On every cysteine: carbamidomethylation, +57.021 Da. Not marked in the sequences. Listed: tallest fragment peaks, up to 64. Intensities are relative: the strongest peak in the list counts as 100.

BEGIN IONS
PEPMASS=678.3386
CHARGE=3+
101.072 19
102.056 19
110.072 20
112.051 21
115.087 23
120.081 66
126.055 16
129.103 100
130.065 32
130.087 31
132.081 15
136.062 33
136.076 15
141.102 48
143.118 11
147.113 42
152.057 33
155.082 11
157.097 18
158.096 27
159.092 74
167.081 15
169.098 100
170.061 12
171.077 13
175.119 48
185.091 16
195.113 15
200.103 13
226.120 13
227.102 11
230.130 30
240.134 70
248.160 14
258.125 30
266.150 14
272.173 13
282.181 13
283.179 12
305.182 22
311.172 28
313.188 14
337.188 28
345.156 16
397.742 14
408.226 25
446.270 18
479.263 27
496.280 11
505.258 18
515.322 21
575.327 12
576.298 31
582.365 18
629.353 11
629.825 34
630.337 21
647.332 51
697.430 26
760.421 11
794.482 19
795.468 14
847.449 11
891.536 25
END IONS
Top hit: PAAAPAAAPAEEEEAAPAAAEK, very low
Observed mass: 2031.994 Da
Labelled peaks: 102.056 = imm. E, 129.103 = y1-H2O, 130.087 = y1-NH3, 141.102 = a2, 147.113 = y1, 169.098 = b2, 240.134 = b3, 283.179 = a4, 311.172 = b4, 408.226 = b5, 479.263 = b6

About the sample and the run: This sample is of Neurospora crassa origin. The sample: strain: FGSC 2489; genotype: wild type; medium: Vogel's salts, pre-grown on 2% sucrose; treatment: D-xylose; dose: 2 mM; time: 2 minute; extract: IMAC phosphopeptide enrichment. The protein sample was treated with trypsin for digestion. Instrument used: Q Exactive.